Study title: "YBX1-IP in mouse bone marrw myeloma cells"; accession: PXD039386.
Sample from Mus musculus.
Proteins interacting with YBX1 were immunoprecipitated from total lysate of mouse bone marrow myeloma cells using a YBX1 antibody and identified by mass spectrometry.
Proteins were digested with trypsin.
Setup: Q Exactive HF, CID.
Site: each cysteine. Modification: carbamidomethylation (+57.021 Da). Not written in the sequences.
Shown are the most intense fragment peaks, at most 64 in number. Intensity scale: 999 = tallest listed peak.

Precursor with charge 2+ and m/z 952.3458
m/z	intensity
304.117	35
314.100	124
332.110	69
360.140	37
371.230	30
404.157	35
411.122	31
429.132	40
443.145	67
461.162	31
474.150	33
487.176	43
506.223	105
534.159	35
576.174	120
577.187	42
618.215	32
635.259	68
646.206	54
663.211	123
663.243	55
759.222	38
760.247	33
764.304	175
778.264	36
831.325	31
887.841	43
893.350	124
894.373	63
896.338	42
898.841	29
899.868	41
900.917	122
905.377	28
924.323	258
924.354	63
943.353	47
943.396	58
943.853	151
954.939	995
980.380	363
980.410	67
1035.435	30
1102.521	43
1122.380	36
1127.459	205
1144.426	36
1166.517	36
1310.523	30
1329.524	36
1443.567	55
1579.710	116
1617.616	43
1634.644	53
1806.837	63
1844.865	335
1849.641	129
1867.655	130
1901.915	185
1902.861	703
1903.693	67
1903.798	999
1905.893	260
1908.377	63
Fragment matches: 506.223 y4; 635.259 y5 +E; 764.304 y6 +E; 893.350 y7 +E; 980.380 y8 +S; 1127.459 y9 +F; 1443.567 y12 +DSN; 887.841 y15^2+ +DSE; 332.110 b3 +[+42.0106]-SDS; 576.174 b5 +ED; 663.211 b6 +S; 924.323 b8 +NF; 1310.523 y11-H2O; 314.100 b3-H2O; 443.145 b4-H2O; 1122.380 b10-H2O; 304.117 a3; 943.353 precursor-H2O^2+; 943.853 precursor-NH3^2+; 1903.693 precursor
Possible identities:
  [+42.0106]-SDSEDSNFSEEEDSER - secure
Formula: C73H106N20O40 | Monoisotopic mass: 1902.6875 Da | Precursor error: -5.5 ppm | Explained intensity: 30% | Cleavages seen: 11 of 15 | Observed mass: 1902.677 Da